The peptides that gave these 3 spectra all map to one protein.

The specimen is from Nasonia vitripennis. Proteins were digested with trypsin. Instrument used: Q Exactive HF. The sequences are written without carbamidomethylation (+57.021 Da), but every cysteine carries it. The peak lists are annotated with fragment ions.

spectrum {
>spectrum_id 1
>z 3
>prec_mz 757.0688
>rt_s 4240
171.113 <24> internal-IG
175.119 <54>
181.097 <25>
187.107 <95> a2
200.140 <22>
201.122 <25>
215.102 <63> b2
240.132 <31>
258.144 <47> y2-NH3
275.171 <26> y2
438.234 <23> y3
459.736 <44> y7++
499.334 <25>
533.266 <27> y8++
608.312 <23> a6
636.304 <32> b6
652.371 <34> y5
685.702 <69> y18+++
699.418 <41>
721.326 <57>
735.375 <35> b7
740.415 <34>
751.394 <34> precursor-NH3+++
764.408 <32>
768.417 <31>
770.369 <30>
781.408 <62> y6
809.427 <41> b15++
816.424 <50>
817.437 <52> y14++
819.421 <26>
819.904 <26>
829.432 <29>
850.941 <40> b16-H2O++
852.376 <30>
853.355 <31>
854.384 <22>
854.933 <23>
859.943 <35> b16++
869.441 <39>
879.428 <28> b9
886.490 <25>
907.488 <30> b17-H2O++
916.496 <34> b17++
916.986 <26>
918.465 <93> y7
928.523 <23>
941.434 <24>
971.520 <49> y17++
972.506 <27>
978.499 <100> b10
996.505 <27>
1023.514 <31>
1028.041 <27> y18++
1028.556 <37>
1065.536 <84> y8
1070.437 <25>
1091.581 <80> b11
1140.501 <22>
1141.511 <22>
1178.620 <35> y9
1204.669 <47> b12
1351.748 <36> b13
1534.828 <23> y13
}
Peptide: DVIGNHVSGVILFHETLYQK 99%

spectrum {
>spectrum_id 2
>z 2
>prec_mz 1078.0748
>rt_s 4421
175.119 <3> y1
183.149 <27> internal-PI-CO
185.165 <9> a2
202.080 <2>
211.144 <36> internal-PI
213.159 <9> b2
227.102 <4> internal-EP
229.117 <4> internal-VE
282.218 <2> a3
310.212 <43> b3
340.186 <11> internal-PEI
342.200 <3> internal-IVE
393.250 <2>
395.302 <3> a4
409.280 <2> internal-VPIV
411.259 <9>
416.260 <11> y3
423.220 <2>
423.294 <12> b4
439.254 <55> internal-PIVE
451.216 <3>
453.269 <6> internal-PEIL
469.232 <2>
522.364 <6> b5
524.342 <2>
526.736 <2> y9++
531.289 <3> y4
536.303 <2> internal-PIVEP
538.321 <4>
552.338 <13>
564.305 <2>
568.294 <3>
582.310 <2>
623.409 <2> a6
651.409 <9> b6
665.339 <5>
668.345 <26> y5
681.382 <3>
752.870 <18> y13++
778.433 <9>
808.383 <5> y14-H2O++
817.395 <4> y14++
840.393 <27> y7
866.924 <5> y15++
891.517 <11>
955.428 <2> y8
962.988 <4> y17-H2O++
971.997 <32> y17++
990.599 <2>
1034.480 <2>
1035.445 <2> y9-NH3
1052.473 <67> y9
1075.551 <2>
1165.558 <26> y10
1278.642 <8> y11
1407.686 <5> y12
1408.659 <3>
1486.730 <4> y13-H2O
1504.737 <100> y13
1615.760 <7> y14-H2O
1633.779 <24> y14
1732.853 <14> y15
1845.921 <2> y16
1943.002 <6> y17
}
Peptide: IVPIVEPEILPDGDHDLQR 99%

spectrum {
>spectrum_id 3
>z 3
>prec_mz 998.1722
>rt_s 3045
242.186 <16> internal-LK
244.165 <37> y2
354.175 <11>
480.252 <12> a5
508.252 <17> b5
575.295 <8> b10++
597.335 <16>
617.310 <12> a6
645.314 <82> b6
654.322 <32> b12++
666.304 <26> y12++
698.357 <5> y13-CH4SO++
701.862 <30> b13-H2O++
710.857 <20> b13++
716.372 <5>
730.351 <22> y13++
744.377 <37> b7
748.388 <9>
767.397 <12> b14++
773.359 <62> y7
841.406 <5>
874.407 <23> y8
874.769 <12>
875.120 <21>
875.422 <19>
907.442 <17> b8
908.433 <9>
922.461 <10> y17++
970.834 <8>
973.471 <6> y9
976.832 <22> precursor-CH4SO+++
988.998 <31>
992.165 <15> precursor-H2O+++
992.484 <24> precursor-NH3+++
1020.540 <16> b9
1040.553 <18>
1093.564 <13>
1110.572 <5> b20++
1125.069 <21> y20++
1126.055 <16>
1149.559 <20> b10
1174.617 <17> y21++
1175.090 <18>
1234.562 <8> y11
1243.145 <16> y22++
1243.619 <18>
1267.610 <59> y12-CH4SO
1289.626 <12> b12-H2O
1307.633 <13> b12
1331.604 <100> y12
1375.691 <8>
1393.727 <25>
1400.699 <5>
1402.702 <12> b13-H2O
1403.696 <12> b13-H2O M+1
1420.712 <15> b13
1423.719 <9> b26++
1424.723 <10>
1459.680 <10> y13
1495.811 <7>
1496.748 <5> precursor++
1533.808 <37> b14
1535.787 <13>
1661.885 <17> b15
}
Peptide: ALADHHVYLEGTLLKPNM[Oxidation]VTPGQSCPK 99%

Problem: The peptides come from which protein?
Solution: Fructose-bisphosphate aldolase (100118253, A0A7M7Q3V4).

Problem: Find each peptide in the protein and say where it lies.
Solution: DVIGNHVSGVILFHETLYQK (70-89), IVPIVEPEILPDGDHDLQR (185-203), ALADHHVYLEGTLLKPNMVTPGQSCPK (218-244).

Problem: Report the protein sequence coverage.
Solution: They cover 66 of 366 residues (18%).